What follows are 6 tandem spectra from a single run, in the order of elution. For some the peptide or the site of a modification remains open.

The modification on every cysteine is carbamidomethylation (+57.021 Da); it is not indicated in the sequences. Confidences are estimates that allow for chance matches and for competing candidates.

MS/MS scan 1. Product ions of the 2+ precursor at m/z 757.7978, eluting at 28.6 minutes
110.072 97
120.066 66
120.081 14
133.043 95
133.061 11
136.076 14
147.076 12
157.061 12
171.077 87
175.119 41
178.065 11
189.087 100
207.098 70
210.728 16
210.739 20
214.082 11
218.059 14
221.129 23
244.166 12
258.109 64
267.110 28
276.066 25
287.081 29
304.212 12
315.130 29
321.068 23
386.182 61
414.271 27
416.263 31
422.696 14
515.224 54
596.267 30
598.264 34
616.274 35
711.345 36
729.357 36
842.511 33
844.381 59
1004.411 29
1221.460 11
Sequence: TFHETLDCCGSST
ID confidence: 99%
Other contenders: none in contention
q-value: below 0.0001
Assigned peaks:
  110.072 immonium H
  120.066 y1+
  120.081 immonium F
  133.043 immonium C(cam)
  189.087 y2-H2O+
  207.098 y2+
  218.059 int(CG)
  221.129 a2+
  267.110 int(HE)
  276.066 int(DC)
  321.068 int(CC)
  386.182 b3+
  422.696 b7++
  515.224 b4+
  598.264 b5-H2O+
  616.274 b5+
  711.345 b6-H2O+
  729.357 b6+
  844.381 b7+
  1004.411 b8+
  1221.460 b10+

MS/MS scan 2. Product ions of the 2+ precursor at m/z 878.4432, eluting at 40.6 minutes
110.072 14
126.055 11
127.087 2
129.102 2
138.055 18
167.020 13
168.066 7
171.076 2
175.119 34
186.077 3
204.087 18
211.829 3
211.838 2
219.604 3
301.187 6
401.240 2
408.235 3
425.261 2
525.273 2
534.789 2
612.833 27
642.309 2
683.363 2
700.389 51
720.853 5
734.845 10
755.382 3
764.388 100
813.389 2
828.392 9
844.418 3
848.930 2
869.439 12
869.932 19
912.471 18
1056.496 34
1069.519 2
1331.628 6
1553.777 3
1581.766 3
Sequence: IDSSEGVRPDGFAHIR
ID confidence: 99%
Other contenders: none in contention
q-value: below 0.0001
Assigned peaks:
  110.072 immonium H
  175.119 y1+
  408.235 y3-NH3+
  425.261 y3+
  534.789 y9++
  612.833 y11++
  683.363 y6-NH3+
  700.389 y6+
  734.845 b14++
  755.382 y14-H2O++
  764.388 y14++
  813.389 y15-NH3++
  844.418 b8+
  869.439 precursor-H2O++
  869.932 precursor-NH3++
  912.471 y8+
  1056.496 b10+
  1331.628 b13+
  1553.777 a15+
  1581.766 b15+

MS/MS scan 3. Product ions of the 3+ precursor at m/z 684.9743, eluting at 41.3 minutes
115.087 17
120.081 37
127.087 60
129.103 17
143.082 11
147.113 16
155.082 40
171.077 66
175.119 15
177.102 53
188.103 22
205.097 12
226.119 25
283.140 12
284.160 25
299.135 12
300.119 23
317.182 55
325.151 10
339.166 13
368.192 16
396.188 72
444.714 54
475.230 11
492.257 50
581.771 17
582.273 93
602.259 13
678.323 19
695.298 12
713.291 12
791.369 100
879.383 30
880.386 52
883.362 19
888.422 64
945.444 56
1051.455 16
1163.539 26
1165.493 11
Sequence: GPP(ox)GAP(ox)GEMGPQGPP(ox)GEP(ox)GFR
ID confidence: 70%
Other contenders: anything else (confidence 30%)
Assigned peaks:
  120.081 immonium F
  127.087 a2+
  143.082 int(P(ox)G-CO)
  155.082 b2+
  171.077 int(P(ox)G)
  175.119 y1+
  177.102 int(GF-CO)
  205.097 int(GF)
  226.119 int(PQ)
  283.140 int(GPQ)
  299.135 int(GAP(ox)G)
  300.119 int(P(ox)GE)
  325.151 b4+
  339.166 int(PP(ox)GA)
  368.192 a5+
  396.188 b5+
  444.714 y8++
  475.230 y4-NH3+
  492.257 y4+
  678.323 y6+
  695.298 b8+
  791.369 y7+
  883.362 b10+
  888.422 y8+
  945.444 y9+
  1165.493 b13+

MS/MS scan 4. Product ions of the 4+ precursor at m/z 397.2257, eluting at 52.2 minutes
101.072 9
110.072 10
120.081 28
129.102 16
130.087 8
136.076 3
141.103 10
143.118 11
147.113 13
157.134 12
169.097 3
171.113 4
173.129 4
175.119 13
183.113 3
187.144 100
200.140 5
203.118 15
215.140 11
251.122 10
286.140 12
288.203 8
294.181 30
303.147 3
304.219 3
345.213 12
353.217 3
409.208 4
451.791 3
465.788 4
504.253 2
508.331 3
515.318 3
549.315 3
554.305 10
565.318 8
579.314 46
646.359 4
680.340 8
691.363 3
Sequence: LALPALTNTHHELR
ID confidence: 85%
Other contenders: anything else (confidence 15%)
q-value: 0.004
Assigned peaks:
  110.072 immonium H
  157.134 a2+
  175.119 y1+
  288.203 y2+
  504.253 y8++
  554.305 y4+
  691.363 y5+

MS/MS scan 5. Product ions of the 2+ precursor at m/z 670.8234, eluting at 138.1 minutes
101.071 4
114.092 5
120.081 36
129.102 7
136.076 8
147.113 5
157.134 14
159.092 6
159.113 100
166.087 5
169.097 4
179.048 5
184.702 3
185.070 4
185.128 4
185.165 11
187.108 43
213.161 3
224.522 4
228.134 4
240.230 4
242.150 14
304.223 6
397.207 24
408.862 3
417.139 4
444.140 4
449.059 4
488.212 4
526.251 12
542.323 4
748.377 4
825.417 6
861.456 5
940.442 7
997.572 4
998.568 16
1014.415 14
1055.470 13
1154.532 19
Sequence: SVVDDWIESYK
ID confidence: 99%
Other contenders: none in contention
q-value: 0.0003
Assigned peaks:
  129.102 y1-H2O+
  136.076 immonium Y
  147.113 y1+
  159.092 immonium W
  159.113 a2+
  169.097 b2-H2O+
  187.108 b2+
  397.207 y3+
  417.139 int(DDW)
  526.251 y4+
  825.417 y6+
  940.442 y7+
  1055.470 y8+
  1154.532 y9+

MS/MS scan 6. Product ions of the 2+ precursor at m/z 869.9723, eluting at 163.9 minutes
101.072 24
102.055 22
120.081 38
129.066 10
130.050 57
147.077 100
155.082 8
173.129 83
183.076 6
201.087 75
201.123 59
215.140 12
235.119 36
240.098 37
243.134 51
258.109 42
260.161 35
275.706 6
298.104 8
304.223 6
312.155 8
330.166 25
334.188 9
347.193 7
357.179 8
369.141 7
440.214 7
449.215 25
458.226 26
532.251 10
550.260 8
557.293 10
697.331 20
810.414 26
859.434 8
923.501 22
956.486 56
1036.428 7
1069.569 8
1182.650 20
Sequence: SLEQVLLPHVDTFLQ
ID confidence: 99%
Other contenders: none in contention
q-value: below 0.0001
Assigned peaks:
  101.072 immonium Q
  102.055 immonium E
  120.081 immonium F
  129.066 y1-H2O+
  130.050 y1-NH3+
  147.077 y1+
  173.129 a2+
  201.123 b2+
  235.119 int(PH)
  240.098 int(EQ-H2O)
  243.134 y2-NH3+
  258.109 int(EQ)
  260.161 y2+
  312.155 b3-H2O+
  330.166 b3+
  334.188 int(PHV)
  357.179 int(EQV)
  440.214 b4-H2O+
  449.215 int(PHVD)
  458.226 b4+
  550.260 int(PHVDT)
  557.293 b5+
  697.331 int(PHVDTF)
  859.434 y7+
  956.486 y8+
  1069.569 y9+
  1182.650 y10+

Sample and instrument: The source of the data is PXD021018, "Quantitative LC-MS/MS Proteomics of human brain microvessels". The sample was taken from Homo sapiens. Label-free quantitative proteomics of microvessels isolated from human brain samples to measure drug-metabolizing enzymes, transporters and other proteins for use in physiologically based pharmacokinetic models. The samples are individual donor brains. Brain microvessel protein solubilised with sodium deoxycholate, FASP digestion with Lys-C and trypsin, C18 desalting; 180 min reversed-phase gradient on UltiMate 3000 nanoLC coupled to Q Exactive HF, positive mode data-dependent acquisition. The sample: material: brain microvessels; extract: tryptic peptides (FASP). The protease here was trypsin. Fragment spectra were generated by HCD and measured on Q Exactive HF.